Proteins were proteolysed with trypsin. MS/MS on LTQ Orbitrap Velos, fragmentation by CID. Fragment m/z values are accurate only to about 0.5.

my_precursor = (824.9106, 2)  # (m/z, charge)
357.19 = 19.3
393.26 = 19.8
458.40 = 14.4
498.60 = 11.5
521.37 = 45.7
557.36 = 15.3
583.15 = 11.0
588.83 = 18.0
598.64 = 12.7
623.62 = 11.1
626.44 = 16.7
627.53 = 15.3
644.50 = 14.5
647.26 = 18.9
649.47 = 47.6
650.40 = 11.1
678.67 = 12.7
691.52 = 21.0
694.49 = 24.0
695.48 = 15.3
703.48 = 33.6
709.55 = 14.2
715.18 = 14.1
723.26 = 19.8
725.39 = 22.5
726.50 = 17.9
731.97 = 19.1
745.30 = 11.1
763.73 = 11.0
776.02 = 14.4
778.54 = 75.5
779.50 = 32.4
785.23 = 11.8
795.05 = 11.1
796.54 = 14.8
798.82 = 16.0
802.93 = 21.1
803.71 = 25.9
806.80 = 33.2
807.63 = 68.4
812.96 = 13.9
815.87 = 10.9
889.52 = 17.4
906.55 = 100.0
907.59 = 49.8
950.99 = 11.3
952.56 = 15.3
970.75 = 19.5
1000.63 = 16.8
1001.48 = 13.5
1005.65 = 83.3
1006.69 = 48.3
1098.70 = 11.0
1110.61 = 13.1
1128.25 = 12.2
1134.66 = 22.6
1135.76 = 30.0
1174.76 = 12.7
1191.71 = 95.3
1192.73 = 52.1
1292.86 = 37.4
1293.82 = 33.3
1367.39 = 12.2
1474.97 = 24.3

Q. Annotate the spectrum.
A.
  393.26 y3 +FAR
  521.37 y4 +Q
  649.47 y5 +Q
  778.54 y6 +E
  906.55 y7 +Q
  1005.65 y8 +V
  1134.66 y9 +E
  1191.71 y10 +G
  1292.86 y11 +T
  703.48 y12^2 +L
  731.97 y13^2 +G
  357.19 b3 +WGL
  458.40 b4 +T
  644.50 b6 +GE
  1000.63 b9 +VQE
  889.52 y7-17
  626.44 b6-18
  725.39 b7-18
  1110.61 b10-18
  650.40 y5 13C
  779.50 y6 13C
  907.59 y7 13C
  1001.48 b9 13C
  1006.69 y8 13C
  1192.73 y10 13C
  1293.82 y11 13C

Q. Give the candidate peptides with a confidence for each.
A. WGLTGEVQEQQFAR 99%

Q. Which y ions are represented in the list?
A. y3, y4, y5, y6, y7, y8, y9, y10, y11, y12 and y13.